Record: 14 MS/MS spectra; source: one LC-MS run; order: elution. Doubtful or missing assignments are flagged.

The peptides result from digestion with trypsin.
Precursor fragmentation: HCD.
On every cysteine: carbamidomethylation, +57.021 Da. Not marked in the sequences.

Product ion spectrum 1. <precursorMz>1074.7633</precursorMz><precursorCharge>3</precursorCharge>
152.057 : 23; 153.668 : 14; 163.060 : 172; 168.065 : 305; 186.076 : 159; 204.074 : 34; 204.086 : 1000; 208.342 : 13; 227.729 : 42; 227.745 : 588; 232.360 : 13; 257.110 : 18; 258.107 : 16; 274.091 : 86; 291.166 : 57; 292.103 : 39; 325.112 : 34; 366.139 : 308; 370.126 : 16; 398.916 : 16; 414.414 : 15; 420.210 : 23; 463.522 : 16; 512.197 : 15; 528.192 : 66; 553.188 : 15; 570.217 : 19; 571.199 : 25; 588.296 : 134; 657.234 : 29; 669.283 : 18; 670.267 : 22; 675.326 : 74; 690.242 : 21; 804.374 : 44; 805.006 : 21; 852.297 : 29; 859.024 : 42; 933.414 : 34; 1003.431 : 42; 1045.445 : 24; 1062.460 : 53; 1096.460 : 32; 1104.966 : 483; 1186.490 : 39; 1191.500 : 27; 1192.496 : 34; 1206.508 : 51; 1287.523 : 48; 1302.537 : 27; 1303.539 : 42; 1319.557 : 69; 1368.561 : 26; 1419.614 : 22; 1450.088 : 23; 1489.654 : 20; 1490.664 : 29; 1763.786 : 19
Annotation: y3 291.166; y4 420.210; y6 588.296; y7 675.326; y8 804.374; y9 933.414; y10 1062.460; y11 1191.500; y12 1319.557; y14 1489.654; y10-NH3 1045.445; y12-NH3 1302.537; b6-H2O 570.217; b6-NH3 571.199; b7-H2O 669.283; b7-NH3 670.267; ox HexNAc-2H2O 168.065; ox HexNAc-H2O 186.076; ox HexNAc 204.086; ox HexHexNAc 366.139; ox Hex2HexNAc 528.192; Y0^2 1003.431; Y1^2 1104.966; Y2^2 1206.508; Y3^2 1287.523; Y4^2 1368.561; int. QE 258.107; y11 isotope 1192.496; y12-NH3 isotope 1303.539; y14 isotope 1490.664
Best hit: ENGTDAVQEEEESPAEGSK with an N-glycan of about 1216 Da, composition not settled (prob. 0.90)

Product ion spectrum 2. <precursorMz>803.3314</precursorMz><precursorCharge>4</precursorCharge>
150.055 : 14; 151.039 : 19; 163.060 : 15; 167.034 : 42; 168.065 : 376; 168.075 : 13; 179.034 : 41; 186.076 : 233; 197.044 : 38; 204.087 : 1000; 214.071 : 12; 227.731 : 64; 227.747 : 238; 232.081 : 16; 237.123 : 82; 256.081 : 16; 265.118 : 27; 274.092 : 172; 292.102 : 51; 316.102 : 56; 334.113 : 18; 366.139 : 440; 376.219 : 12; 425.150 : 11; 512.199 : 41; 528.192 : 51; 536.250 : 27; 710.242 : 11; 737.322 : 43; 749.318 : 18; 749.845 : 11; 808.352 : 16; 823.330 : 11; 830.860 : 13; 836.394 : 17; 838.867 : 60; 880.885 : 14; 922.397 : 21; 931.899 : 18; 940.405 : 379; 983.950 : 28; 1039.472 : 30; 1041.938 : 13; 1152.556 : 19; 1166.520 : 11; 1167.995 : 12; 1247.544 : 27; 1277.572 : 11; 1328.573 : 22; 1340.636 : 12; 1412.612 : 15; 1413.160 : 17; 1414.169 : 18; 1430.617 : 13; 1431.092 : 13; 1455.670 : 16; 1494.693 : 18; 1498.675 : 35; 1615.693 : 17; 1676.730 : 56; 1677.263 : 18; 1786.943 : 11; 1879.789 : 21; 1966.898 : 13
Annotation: y3 376.219; y4 536.250; y6 737.322; y7 836.394; y12 1412.612; b2 265.118; b3 425.150; b8 940.405; b6-H2O 710.242; b7-H2O 823.330; b8-H2O 922.397; a2 237.123; ox HexNAc-2H2O 168.065; ox HexNAc-H2O 186.076; ox HexNAc 204.087; ox HexHexNAc 366.139; ox HexHexNAcFuc 512.199; ox Hex2HexNAc 528.192; Y0^2 838.867; Y2^2 1041.938; Y0 1676.730; Y1 1879.789
Best hit: TYCSSELVSNCTQK, glycosylated (about 1534 Da of glycan, composition uncertain) (prob. 0.90)

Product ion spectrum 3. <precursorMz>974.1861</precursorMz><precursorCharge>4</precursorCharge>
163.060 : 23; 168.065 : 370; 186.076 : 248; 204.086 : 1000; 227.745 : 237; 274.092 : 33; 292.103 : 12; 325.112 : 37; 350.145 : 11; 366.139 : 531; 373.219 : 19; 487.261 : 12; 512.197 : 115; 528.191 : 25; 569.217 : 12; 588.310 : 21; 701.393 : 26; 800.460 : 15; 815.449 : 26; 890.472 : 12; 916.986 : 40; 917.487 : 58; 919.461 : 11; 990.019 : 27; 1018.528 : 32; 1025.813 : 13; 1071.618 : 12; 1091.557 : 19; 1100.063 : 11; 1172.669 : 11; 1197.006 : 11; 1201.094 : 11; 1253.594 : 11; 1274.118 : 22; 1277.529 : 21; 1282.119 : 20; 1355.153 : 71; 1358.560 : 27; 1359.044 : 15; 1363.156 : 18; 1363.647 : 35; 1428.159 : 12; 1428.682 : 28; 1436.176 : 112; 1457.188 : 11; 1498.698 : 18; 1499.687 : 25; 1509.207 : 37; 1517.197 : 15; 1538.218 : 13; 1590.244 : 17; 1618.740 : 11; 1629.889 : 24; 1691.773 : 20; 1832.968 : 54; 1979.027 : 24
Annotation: y3 373.219; y4 487.261; y5 588.310; y6 701.393; y7 800.460; y10 1071.618; y11 1172.669; ox HexNAc-2H2O 168.065; ox HexNAc-H2O 186.076; ox HexNAc 204.086; ox NeuAc-H2O 274.092; ox NeuAc 292.103; ox HexHexNAc 366.139; ox HexHexNAcFuc 512.197; ox Hex2HexNAc 528.191; Y0^2 815.449; Y1^2 916.986; Y1+Fuc^2 990.019; Y2^2 1018.528; Y2+Fuc^2 1091.557; Y0 1629.889; Y1 1832.968; Y1+Fuc 1979.027; Y1^2 isotope 917.487
Best hit: GKAN(+2262.81)STGTLVITNPTR isolated at M+1 (prob. 0.90)

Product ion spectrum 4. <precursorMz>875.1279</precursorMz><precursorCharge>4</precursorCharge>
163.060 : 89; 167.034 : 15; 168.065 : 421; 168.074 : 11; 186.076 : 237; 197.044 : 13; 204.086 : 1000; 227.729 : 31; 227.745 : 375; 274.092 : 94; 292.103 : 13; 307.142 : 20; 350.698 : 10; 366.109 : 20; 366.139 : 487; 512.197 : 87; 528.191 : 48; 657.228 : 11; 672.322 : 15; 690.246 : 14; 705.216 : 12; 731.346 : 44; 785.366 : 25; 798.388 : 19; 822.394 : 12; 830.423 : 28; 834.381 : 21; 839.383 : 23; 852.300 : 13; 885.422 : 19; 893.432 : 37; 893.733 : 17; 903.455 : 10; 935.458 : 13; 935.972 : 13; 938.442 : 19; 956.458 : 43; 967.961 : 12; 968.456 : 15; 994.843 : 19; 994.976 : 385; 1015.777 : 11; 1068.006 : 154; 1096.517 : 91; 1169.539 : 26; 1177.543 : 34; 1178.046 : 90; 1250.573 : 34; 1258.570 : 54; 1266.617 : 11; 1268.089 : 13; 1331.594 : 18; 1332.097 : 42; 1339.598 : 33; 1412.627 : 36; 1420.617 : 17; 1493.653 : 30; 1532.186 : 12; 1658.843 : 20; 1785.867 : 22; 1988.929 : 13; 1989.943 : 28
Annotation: y2 307.142; y7 830.423; b7 798.388; b8 885.422; b9 956.458; b12 1266.617; b9-H2O 938.442; ox HexNAc-2H2O 168.065; ox HexNAc-H2O 186.076; ox HexNAc 204.086; ox HexHexNAc 366.139; ox HexHexNAcFuc 512.197; ox Hex2HexNAc 528.191; Y2^3 731.346; Y3^3 785.366; Y4^3 839.383; Y0^2 893.432; Y1^2 994.976; Y1+Fuc^2 1068.006; Y2^2 1096.517; Y2+Fuc^2 1169.539; Y3^2 1177.543; Y4^2 1258.570; Y5^2 1339.598; Y0 1785.867; Y1 1988.929; Y3^2 isotope 1178.046; Y1 isotope 1989.943
Best hit: LNQASFHSAPNVNVCK carrying about 1712 Da of N-glycan of unsettled composition (prob. 0.90)

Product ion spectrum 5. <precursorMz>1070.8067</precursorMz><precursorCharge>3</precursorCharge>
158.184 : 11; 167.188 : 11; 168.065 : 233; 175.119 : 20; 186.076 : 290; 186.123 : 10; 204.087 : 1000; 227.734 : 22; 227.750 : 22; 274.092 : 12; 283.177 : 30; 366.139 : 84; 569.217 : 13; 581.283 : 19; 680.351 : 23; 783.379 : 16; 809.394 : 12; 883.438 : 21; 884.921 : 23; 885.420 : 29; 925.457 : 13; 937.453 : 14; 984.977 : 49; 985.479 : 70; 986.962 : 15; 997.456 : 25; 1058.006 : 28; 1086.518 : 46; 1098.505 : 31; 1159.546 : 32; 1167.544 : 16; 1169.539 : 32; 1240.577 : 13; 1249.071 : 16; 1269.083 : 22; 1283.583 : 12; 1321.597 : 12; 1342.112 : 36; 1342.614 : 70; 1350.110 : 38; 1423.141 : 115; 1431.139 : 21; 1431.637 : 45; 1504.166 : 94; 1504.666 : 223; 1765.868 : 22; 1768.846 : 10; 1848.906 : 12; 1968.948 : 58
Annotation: y1 175.119; y4 581.283; y5 680.351; y6 809.394; y8 997.456; y9 1098.505; y10 1169.539; y11 1283.583; y14^2 783.379; b11 1086.518; ox HexNAc-2H2O 168.065; ox HexNAc-H2O 186.076; ox HexNAc 204.087; ox HexHexNAc 366.139; Y0^2 883.438; Y1^2 984.977; Y1+Fuc^2 1058.006; Y2+Fuc^2 1159.546; Y3^2 1167.544; Y0 1765.868; Y1 1968.948; int. GK 186.123; int. PGK 283.177; Y1^2 isotope 985.479
Best hit: ISPGKN(+1444.53)ATGMEVGWYR (prob. 0.90)

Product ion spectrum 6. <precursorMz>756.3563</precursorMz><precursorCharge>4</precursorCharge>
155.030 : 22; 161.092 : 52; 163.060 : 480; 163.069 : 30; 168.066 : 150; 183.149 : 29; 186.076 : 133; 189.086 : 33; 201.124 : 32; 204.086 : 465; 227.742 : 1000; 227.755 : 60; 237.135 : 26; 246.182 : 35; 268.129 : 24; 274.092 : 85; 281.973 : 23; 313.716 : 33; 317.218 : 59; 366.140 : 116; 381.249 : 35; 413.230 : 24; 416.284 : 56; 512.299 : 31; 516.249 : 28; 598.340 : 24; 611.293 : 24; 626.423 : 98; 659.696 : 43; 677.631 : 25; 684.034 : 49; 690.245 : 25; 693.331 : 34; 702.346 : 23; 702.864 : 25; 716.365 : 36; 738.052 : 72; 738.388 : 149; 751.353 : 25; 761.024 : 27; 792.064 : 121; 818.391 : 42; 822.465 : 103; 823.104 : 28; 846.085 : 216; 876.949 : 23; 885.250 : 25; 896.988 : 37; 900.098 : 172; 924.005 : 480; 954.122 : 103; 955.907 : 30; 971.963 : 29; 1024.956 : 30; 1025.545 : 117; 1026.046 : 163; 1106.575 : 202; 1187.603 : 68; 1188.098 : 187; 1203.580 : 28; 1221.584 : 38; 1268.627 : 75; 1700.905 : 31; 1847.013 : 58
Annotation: y2 246.182; y3 317.218; y4 416.284; y6 626.423; y6^2 313.716; b3 413.230; b4 512.299; ox HexNAc-2H2O 168.066; ox HexNAc-H2O 186.076; ox HexNAc 204.086; ox HexHexNAc 366.140; Y2^3 684.034; Y3^3 738.052; Y4^3 792.064; Y0^2 822.465; Y5^3 846.085; Y1^2 924.005; Y2^2 1025.545; Y3^2 1106.575; Y4^2 1187.603; Y5^2 1268.627; Y1 1847.013; int. HV 237.135; int. PLVA 381.249; Y3^3 isotope 738.388; Y2^2 isotope 1026.046; Y4^2 isotope 1188.098
Best hit: KFHVN(+1378.48)YTQPLVAVK (prob. 0.90)

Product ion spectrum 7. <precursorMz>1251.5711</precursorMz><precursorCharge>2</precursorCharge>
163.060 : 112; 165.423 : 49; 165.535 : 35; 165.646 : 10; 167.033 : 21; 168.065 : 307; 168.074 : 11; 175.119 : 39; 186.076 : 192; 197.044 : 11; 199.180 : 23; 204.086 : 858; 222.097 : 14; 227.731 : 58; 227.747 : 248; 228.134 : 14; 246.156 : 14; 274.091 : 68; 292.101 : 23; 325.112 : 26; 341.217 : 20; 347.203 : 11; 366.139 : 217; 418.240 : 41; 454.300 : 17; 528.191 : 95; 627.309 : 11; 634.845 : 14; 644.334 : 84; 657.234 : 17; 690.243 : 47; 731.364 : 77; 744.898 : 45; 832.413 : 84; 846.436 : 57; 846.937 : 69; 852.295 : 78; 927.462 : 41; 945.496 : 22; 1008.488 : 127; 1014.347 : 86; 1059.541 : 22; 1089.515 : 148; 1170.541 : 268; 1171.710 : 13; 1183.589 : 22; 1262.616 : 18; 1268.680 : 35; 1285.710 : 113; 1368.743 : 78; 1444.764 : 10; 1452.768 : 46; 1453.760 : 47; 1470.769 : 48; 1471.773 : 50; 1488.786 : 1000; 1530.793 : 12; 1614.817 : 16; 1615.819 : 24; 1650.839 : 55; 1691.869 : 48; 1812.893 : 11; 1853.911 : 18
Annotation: y1 175.119; y2 246.156; y3 347.203; y4 418.240; y6 644.334; y7 731.364; y8 832.413; y9 945.496; y10 1059.541; b3 341.217; b4 454.300; y6-NH3 627.309; a2 199.180; ox HexNAc-2H2O 168.065; ox HexNAc-H2O 186.076; ox HexNAc 204.086; ox HexHexNAc 366.139; ox Hex2HexNAc 528.191; Y1^2 744.898; Y2^2 846.436; Y3^2 927.462; Y4^2 1008.488; Y5^2 1089.515; Y0 1285.710; Y1 1488.786; Y2 1691.869; Y3 1853.911; int. LN 228.134; Y2^2 isotope 846.937
Best hit: LLNLTSPEATAR, glycosylated (about 1216 Da of glycan, composition uncertain) (prob. 0.90)

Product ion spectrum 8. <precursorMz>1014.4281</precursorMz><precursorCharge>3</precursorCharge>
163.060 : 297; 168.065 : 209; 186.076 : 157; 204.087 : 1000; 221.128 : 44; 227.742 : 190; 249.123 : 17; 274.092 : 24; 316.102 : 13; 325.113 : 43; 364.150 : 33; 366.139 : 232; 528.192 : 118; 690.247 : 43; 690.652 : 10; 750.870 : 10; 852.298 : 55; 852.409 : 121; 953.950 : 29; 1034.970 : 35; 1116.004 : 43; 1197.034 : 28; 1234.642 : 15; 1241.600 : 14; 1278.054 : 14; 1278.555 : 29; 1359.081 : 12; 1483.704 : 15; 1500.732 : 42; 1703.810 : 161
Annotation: none made
Best hit: unassigned

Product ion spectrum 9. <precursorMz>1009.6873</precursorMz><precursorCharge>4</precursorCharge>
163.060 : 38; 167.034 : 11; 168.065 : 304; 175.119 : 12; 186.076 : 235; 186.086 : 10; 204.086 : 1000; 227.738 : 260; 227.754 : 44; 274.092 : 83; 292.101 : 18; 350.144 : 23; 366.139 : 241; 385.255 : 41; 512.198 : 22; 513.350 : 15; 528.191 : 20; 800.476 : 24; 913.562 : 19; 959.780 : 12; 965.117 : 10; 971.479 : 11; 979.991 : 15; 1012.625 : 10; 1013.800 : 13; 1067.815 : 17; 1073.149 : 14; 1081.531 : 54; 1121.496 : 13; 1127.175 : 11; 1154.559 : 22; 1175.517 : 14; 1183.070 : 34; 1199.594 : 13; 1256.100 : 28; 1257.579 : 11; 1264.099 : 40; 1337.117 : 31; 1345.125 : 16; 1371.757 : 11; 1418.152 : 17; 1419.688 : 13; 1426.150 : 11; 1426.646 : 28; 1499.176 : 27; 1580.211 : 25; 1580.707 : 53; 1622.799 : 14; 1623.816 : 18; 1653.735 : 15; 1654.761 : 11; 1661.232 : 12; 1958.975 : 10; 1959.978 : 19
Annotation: y1 175.119; y3 385.255; y4 513.350; y6 800.476; y7 913.562; y8 1012.625; y11 1371.757; b15-NH3 1654.761; ox HexNAc-2H2O 168.065; ox HexNAc-H2O 186.076; ox HexNAc 204.086; ox HexHexNAc 366.139; ox HexHexNAcFuc 512.198; ox Hex2HexNAc 528.191; Y0^2 979.991; Y1^2 1081.531; Y1+Fuc^2 1154.559; Y2^2 1183.070; Y2+Fuc^2 1256.100; Y3^2 1264.099; Y4^2 1345.125; Y5^2 1426.150; Y0 1958.975; Y5^2 isotope 1426.646; Y0 isotope 1959.978
Best hit: GEGNETNNMVITWKPLR, glycosylated (about 2077 Da of glycan, composition uncertain) (prob. 0.90)

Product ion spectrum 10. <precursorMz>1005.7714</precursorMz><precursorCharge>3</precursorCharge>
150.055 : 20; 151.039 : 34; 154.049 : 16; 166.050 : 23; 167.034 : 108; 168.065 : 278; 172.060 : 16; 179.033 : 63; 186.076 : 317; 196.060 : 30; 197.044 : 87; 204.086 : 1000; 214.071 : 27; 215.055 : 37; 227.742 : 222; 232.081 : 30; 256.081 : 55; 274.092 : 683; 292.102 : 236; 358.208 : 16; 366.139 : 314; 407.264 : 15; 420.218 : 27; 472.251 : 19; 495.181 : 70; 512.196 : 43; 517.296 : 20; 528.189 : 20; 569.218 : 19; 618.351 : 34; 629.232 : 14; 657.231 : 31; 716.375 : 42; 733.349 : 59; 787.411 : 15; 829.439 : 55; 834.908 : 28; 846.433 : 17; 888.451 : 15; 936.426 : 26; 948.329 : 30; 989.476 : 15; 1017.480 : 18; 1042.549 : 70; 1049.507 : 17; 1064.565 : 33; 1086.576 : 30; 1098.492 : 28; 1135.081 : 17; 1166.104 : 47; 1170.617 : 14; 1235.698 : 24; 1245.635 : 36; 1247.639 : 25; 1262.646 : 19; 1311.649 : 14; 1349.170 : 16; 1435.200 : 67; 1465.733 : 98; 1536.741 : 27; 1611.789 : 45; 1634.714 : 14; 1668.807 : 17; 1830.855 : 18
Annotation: y3 358.208; y4 472.251; y6 716.375; y7 787.411; y8 888.451; ox HexNAc-2H2O 168.065; ox HexNAc-H2O 186.076; ox HexNAc 204.086; ox HexHexNAc 366.139; ox HexHexNAcFuc 512.196; ox Hex2HexNAc 528.189; Y2^2 834.908; Y0 1262.646; Y1 1465.733; Y1+Fuc 1611.789; Y2 1668.807; Y3 1830.855
Best hit: INFTAPFNPNK with an N-glycan of about 1753 Da, composition not settled (prob. 0.90)

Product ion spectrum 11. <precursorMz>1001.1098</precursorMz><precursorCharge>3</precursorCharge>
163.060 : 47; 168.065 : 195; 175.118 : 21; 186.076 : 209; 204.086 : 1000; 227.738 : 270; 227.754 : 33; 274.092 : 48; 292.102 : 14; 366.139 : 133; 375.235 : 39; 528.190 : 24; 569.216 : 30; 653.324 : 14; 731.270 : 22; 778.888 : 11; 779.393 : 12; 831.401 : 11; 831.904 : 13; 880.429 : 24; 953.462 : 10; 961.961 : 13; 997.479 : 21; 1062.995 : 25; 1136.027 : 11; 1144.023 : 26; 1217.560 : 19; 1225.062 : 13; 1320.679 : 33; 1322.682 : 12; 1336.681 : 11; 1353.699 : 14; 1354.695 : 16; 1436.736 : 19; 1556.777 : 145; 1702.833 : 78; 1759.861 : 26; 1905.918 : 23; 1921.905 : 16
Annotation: y1 175.118; y3 375.235; y5 653.324; ox HexNAc-2H2O 168.065; ox HexNAc-H2O 186.076; ox HexNAc 204.086; ox HexHexNAc 366.139; ox Hex2HexNAc 528.190; Y1^2 778.888; Y2^2 880.429; Y2+Fuc^2 953.462; Y0 1353.699; Y1 1556.777; Y1+Fuc 1702.833; Y2 1759.861; Y2+Fuc 1905.918; Y3 1921.905; Y1^2 isotope 779.393; Y0 isotope 1354.695
Best hit: TNTSALLYDSLR plus an N-glycan near 1648 Da; its composition is open (prob. 0.90)

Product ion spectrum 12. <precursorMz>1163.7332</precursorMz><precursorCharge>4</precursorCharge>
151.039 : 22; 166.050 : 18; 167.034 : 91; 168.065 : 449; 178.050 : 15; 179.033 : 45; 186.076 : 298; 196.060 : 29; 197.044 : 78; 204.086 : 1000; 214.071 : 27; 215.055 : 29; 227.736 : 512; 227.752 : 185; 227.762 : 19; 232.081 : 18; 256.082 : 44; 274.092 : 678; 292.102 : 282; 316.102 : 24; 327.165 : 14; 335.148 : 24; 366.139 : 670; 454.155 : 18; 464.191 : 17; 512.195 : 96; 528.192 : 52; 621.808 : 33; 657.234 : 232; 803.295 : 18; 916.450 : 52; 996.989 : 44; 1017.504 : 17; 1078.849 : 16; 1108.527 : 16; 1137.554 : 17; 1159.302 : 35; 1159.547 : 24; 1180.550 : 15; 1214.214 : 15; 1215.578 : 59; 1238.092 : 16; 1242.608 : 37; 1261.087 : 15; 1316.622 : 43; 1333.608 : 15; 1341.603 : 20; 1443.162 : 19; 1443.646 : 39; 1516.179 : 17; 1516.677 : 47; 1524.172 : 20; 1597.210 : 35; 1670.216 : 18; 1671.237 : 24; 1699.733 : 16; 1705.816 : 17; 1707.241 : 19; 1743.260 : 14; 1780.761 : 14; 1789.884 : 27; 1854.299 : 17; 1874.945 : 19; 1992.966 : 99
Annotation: y2 335.148; y3 464.191; y10 1215.578; y11 1316.622; ox HexNAc-2H2O 168.065; ox HexNAc-H2O 186.076; ox HexNAc 204.086; ox NeuAc-H2O 274.092; ox NeuAc 292.102; ox HexHexNAc 366.139; ox HexHexNAcFuc 512.195; ox Hex2HexNAc 528.192; ox HexHexNAcNeuAc 657.234; Y1^2 996.989; Y5^2 1341.603; Y0 1789.884; Y1 1992.966
Best hit: FLNVTPNVEVNVECR, glycosylated (about 2862 Da of glycan, composition uncertain) (prob. 0.90)

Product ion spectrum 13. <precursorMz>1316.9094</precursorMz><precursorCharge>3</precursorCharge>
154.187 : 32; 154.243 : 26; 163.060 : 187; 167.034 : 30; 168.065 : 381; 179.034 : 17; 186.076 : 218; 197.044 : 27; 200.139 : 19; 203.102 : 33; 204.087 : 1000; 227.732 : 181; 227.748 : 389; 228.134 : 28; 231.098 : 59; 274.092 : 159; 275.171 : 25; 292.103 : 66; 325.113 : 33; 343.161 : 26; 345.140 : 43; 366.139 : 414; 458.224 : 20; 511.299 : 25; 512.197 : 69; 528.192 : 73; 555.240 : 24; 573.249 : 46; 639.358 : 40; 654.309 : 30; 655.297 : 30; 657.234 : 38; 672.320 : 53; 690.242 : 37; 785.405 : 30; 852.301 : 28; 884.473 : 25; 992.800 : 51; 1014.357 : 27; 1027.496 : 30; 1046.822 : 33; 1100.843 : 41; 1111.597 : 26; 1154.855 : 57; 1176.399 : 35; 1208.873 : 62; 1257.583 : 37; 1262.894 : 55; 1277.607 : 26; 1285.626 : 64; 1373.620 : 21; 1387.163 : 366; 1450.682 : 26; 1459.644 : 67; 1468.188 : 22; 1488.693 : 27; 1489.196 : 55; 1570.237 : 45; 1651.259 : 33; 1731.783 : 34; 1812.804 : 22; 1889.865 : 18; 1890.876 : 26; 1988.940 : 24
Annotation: y2 275.171; y4 511.299; y5 639.358; y8 1027.496; y10 1257.583; y12 1459.644; b2 231.098; b3 345.140; b4 458.224; b5 573.249; b6 672.320; b7 785.405; b8 884.473; b10 1111.597; b5-H2O 555.240; b6-H2O 654.309; b6-NH3 655.297; a2 203.102; ox HexNAc-2H2O 168.065; ox HexNAc-H2O 186.076; ox HexNAc 204.087; ox HexHexNAc 366.139; ox Hex2HexNAc 528.192; Y2^3 992.800; Y3^3 1046.822; Y4^3 1100.843; Y5^3 1154.855; Y0^2 1285.626; Y1^2 1387.163; Y2^2 1488.693; Y5^2 1731.783; int. NL-CO 200.139; int. NL 228.134; int. NLD 343.161; Y2^2 isotope 1489.196
Best hit: TENLDVIVNISDTESWDQHVQK with an N-glycan of about 1378 Da, composition not settled (prob. 0.90)

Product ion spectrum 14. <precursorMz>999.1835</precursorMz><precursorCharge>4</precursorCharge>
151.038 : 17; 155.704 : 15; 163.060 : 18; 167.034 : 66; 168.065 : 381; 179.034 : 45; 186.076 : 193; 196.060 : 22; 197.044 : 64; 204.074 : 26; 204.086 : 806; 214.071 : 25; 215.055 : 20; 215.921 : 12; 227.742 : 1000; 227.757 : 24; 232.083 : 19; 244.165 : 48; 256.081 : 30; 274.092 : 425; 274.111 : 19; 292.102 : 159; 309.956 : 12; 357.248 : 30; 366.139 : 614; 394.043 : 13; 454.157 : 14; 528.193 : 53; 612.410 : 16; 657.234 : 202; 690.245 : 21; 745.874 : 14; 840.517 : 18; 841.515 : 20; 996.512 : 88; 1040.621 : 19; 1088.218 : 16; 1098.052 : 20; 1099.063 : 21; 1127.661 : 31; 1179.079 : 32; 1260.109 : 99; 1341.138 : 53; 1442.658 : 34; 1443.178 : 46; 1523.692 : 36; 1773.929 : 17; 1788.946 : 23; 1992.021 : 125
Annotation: y2 244.165; y3 357.248; y6 612.410; y8 840.517; y10 1040.621; y11 1127.661; ox HexNAc-2H2O 168.065; ox HexNAc-H2O 186.076; ox HexNAc 204.086; ox NeuAc-H2O 274.092; ox NeuAc 292.102; ox HexHexNAc 366.139; ox Hex2HexNAc 528.193; ox HexHexNAcNeuAc 657.234; Y1^2 996.512; Y2^2 1098.052; Y3^2 1179.079; Y4^2 1260.109; Y5^2 1341.138; Y0 1788.946; Y1 1992.021; y8 isotope 841.515
Best hit: LDN(+2204.77)TSMSTVIDGVVLPK (prob. 0.90)